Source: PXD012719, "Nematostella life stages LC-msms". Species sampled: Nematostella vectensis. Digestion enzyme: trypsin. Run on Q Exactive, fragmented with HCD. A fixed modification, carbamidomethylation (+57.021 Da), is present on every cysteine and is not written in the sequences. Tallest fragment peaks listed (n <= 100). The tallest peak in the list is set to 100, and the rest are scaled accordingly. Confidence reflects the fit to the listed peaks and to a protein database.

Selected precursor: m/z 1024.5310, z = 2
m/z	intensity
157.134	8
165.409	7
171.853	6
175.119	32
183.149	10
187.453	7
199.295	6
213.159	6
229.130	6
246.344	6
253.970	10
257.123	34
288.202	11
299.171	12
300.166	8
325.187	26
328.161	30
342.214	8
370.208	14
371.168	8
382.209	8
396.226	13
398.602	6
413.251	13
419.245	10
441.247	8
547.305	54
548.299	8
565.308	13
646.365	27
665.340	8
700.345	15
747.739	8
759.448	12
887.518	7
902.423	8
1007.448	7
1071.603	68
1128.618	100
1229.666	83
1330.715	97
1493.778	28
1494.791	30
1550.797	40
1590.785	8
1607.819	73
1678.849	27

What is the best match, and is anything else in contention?
  ALGGAAGGYTTGPSQLVQMLR	99%

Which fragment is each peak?
mz,ion
175.119,y1
288.202,y2
419.245,y3
547.305,y4
646.365,y5
759.448,y6
887.518,y7
1071.603,y9
1128.618,y10
1229.666,y11
1330.715,y12
1493.778,y13
1550.797,y14
1607.819,y15
1678.849,y16
299.171,b4
370.208,b5
441.247,b6
1590.785,y15-17
700.345,b9-18
902.423,b11-18
157.134,a2
342.214,a5
413.251,a6
213.159,int LV
257.123,int GGAA
1494.791,y13 isotope

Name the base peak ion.
Peak at m/z 1128.618, assigned y10: the last 10 residues (GPSQLVQMLR), charge 1+.